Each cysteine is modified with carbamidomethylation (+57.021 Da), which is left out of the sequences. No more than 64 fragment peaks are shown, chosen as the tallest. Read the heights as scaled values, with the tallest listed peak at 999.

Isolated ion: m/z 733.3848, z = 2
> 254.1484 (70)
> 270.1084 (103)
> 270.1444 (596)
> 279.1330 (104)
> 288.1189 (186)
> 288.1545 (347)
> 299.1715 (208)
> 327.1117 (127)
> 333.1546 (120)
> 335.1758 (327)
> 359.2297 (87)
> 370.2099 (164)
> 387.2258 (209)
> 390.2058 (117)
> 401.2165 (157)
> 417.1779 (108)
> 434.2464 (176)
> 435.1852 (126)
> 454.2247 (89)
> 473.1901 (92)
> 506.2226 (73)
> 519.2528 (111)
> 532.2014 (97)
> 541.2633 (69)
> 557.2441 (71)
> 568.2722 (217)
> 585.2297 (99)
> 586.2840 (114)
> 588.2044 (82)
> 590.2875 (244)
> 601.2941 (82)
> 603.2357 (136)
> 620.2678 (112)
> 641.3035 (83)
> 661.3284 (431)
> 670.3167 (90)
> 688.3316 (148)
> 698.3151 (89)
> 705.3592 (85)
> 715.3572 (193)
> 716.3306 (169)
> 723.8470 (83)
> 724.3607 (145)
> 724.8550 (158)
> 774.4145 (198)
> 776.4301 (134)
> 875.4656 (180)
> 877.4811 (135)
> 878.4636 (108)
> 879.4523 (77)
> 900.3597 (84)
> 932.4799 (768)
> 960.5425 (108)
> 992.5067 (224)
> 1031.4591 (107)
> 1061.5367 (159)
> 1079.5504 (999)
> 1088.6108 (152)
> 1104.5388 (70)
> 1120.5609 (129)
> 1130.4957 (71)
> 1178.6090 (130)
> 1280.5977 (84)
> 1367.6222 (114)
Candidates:
  SSLVFGTIAAESQR - near certain, 99%
PTMs: none
Chemical formula: C63H104N18O22
Mass error: -1.5 ppm
Intensity explained: 45%
Bonds covered: 9 of 13
Precursor neutral mass: 1464.755 Da
Residues the ladder does not order: S1-L3, S12-R14
Peak annotations: 270.1084: int(AES-18); 270.1444: b3-18; 288.1189: int(AES); 288.1545: b3; 359.2297: a4; 387.2258: b4; 390.2058: y3; 519.2528: y4; 590.2875: y5; 661.3284: y6; 774.4145: y7; 875.4656: y8; 932.4799: y9; 1061.5367: y10-18; 1079.5504: y10; 1178.6090: y11

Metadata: The sample derives from Myxococcus xanthus DK 1622. The peptides result from digestion with trypsin. Acquisition details: instrument Orbitrap Exploris 480, fragmentation HCD.